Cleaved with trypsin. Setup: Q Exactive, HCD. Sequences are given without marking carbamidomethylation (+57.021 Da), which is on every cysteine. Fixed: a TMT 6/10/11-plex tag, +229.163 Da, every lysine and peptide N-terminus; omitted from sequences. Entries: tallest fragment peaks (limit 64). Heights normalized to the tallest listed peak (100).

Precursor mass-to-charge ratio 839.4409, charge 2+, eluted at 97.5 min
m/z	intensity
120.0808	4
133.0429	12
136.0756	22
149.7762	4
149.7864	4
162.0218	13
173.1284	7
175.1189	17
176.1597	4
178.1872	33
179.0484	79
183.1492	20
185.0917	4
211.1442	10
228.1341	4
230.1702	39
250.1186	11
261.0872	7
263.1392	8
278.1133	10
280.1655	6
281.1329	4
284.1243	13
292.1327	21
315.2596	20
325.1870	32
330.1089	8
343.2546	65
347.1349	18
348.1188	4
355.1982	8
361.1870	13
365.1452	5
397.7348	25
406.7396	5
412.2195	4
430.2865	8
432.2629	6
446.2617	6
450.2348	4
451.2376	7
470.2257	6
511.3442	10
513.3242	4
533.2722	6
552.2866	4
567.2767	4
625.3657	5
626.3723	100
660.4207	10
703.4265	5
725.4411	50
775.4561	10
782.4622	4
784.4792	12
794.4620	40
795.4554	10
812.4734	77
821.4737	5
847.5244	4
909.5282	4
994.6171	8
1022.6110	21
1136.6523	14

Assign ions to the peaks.
y1 +C (179.05), y2 +L (292.13), b1 +L (343.25), b3 +PA (511.34), b4 +D (626.37), b5 +V (725.44), b6 +S (812.47), b7 +P (909.53), b8 +I (1022.61), b9 +N (1136.65), b6-H2O (794.46), a1 (315.26), a6 (784.48), a8 (994.62), int PI-CO (183.15), int SP (185.09), int PI (211.14), int IN (228.13), int NY-CO (250.12), int NY (278.11), int PAD (284.12), int PIN (325.19), int NYS-H2O (347.13), int NYS (365.15), int SPIN (412.22), int PADVS (470.23), int PADVSP (567.28), Imm-C(cam) (133.04), Imm-Y (136.08), cleaved tag (230.17)

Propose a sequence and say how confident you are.
LPADVSPINYSLC
ID confidence: very high, 99%
Alternatives: none in contention

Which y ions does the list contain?
y1 and y2.

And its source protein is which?
Puromycin-sensitive aminopeptidase (NPEPPS, P55786), residues 54 to 66.

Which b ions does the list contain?
b1, b3, b4, b5, b6, b7, b8 and b9.